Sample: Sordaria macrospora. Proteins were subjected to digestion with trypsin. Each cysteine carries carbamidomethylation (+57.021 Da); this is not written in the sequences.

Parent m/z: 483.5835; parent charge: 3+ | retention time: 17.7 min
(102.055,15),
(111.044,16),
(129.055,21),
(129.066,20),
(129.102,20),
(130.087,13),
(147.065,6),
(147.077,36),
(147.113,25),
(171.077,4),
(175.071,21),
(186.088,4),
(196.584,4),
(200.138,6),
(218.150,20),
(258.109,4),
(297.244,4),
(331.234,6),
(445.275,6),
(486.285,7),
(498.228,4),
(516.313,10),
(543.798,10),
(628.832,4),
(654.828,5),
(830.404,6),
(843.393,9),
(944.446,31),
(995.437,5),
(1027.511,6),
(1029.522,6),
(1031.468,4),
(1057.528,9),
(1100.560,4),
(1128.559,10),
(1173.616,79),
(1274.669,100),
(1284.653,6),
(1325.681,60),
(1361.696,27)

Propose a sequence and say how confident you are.
SSTSDREGLANLAK
Conf.: confident

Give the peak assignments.
m/z 102.055: E immonium
m/z 129.102: y1-18
m/z 130.087: y1-17
m/z 147.077: a2
m/z 147.113: y1
m/z 175.071: b2
m/z 186.088: AN internal
m/z 200.138: y2-18
m/z 218.150: y2
m/z 258.109: b3-18
m/z 331.234: y3
m/z 445.275: y4
m/z 486.285: y9^2
m/z 516.313: y5
m/z 543.798: y10^2
m/z 628.832: y12-18^2
m/z 1173.616: y11
m/z 1274.669: y12
m/z 1361.696: y13

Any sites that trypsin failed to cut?
The count is 1, after R6.

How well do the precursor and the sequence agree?
m/z (calc) = 483.5828; error = +1.4 ppm.